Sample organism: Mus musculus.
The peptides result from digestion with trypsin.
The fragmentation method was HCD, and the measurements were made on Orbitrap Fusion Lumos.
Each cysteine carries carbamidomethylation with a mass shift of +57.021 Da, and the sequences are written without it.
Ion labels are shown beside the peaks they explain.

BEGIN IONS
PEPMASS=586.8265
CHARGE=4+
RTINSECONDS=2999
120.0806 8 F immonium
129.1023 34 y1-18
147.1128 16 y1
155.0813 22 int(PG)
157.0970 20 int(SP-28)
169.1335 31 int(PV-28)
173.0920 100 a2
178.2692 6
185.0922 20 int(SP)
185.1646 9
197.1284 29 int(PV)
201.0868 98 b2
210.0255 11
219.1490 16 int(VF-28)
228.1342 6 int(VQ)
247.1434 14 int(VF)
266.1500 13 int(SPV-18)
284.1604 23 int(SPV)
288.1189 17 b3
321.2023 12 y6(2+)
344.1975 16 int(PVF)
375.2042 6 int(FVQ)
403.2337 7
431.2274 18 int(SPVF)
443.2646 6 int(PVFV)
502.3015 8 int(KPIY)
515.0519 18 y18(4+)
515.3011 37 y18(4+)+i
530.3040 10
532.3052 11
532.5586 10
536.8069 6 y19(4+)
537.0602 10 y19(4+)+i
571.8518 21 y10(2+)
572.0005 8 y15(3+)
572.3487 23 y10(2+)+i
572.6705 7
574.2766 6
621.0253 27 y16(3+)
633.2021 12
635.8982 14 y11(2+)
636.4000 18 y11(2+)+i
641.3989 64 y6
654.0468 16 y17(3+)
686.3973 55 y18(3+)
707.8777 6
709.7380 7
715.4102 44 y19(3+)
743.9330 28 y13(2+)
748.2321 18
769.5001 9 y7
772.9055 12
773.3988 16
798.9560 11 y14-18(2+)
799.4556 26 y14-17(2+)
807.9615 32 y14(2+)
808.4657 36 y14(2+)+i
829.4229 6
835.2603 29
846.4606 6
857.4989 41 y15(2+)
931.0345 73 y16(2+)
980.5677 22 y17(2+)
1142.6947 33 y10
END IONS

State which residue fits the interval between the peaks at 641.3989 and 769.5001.
Observed difference: 128.1012. Matching residue: lysine (K). Residue mass: 128.0950.

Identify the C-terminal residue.
Lysine (K)

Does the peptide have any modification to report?
None.

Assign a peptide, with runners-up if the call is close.
#1 AESPVFVQTDKPIYKPGQIVK (firm)